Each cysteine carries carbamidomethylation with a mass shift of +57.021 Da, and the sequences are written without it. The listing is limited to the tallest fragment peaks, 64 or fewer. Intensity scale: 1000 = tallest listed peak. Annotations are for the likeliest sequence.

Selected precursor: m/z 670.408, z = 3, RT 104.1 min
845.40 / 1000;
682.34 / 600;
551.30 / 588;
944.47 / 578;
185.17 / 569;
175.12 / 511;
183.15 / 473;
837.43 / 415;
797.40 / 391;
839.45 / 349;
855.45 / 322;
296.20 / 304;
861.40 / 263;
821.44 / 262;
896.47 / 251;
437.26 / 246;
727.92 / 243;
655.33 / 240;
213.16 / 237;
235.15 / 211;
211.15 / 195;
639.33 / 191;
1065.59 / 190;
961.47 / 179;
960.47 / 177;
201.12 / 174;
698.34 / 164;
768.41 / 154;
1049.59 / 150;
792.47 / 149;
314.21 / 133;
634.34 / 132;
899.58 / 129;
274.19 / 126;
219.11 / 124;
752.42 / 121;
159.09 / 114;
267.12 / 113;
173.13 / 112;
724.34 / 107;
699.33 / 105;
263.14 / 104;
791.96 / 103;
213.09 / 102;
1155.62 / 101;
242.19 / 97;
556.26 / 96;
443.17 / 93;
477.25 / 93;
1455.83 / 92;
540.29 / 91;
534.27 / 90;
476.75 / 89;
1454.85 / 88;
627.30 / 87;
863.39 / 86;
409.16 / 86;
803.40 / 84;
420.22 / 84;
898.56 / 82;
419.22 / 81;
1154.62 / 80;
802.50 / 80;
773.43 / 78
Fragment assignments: 899.58 is y8+ | 727.92 is y13++ | 791.96 is y14++ | 201.12 is b2+ | 314.21 is b3+ | 159.09 is y3-H2O++ | 296.20 is b3-H2O+ | 173.13 is a2+ | 792.47 is y14++ isotope
Hits:
  ISLLKPDLTELVRPVTSK [very likely, 90%]
Chemical formula: C91H161N23O27 | Calculated monoisotopic mass: 2008.1932 Da | Matched intensity: 11% | Bond coverage: 5 of 17 | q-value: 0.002 | Source protein: Vitelline membrane associated protein P30 (Q8WSJ1) | Position in protein: 154-171 | Organism: Bombyx mori | Observed mass: 2008.202 Da
Probably co-isolated: IVSMHALSPIVYM[+15.9949]NYVR, charge 3, m/z 670.35; its peaks: 175.12 is y1+ | 213.16 is b2+ | 274.19 is y2+ | 437.26 is y3+ | 551.30 is y4+ | 639.33 is b6+ | 698.34 is y5+ | 752.42 is b7+ | 839.45 is b8+ | 861.40 is y6+ | 960.47 is y7+ | 1049.59 is b10+

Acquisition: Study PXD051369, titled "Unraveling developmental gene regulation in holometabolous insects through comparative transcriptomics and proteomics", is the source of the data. Organism of origin: Bombyx mori. Sample details: material: whole animal; time: egg, freshly laid (white); stage: egg. Proteins were cut into peptides with trypsin. Setup: Orbitrap Exploris 480, HCD.